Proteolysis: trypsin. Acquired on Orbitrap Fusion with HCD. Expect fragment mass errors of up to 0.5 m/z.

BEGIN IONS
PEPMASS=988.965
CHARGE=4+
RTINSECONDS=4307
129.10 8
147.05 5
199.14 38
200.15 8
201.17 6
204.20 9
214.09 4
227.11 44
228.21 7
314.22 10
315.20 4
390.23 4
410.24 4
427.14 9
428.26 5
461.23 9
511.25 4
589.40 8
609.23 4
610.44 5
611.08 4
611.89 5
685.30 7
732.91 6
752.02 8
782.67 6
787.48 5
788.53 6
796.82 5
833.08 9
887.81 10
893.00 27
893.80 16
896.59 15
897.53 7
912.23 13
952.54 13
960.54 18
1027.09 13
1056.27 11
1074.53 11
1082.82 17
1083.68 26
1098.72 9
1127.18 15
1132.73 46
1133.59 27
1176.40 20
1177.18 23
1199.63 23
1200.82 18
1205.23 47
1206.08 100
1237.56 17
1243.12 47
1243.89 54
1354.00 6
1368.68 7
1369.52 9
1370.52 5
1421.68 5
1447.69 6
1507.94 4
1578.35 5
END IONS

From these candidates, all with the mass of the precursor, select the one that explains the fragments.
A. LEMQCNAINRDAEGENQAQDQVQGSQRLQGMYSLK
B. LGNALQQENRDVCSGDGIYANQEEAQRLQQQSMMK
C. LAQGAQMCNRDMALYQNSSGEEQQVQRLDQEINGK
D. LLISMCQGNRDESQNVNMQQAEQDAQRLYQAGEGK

D

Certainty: secure, 99%
Fragment ions: 147.05 is y1+, 204.20 is y2+, 390.23 is y4+, 461.23 is y5+, 589.40 is y6+, 511.25 is y9++, 611.08 is y11++, 796.82 is y14++, 896.59 is y16++, 1082.82 is y19++, 1176.40 is y31+++, 1205.23 is y32+++, 1243.12 is y33+++, 227.11 is b2+, 427.14 is b4+, 1447.69 is b13+, 788.53 is b14++, 129.10 is y1-H2O+, 199.14 is a2+, 960.54 is b9+ or y17++, 1132.73 is y20++ or y30+++